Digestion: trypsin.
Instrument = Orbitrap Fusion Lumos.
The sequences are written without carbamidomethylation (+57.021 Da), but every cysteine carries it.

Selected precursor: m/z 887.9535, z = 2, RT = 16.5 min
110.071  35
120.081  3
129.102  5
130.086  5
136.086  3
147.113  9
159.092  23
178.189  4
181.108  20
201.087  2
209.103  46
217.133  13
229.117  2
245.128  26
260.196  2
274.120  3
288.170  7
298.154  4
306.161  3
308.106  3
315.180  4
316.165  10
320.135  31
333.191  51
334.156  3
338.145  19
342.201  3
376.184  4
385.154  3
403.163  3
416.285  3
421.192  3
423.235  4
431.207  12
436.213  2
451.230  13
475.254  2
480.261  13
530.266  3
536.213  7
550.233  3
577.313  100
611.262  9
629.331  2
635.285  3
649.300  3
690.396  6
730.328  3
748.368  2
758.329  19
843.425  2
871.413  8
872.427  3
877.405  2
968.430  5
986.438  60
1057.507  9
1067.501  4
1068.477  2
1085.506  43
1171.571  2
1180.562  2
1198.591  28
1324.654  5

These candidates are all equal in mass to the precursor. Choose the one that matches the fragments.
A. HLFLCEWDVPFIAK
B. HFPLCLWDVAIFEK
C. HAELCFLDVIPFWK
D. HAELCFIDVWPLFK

HAELCFLDVIPFWK, choice C.

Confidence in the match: confident, 99%
Ions assigned:
110.071,immonium H
120.081,immonium F
129.102,y(1)-H2O
130.086,y(1)-NH3
147.113,y(1)
159.092,immonium W
181.108,a(2)
201.087,int AE
209.103,b(2)
217.133,int PF-CO
229.117,int LD
245.128,int PF
274.120,int LC
306.161,int FW-CO
308.106,int CF
315.180,y(2)-H2O
316.165,y(2)-NH3
320.135,b(3)-H2O
333.191,y(2)
334.156,int FW
338.145,b(3)
376.184,int FLD
385.154,int ELC-H2O
403.163,int ELC
421.192,int LCF
423.235,a(4)
431.207,int PFW
436.213,b(7)++
451.230,b(4)
475.254,int FLDV
480.261,y(3)
536.213,int CFLD
550.233,int ELCF
577.313,y(4)
611.262,b(5)
690.396,y(5)
730.328,a(6)
758.329,b(6)
871.413,b(7)
968.430,b(8)-H2O
986.438,b(8)
1057.507,a(9)
1067.501,b(9)-H2O
1085.506,b(9)
1198.591,b(10)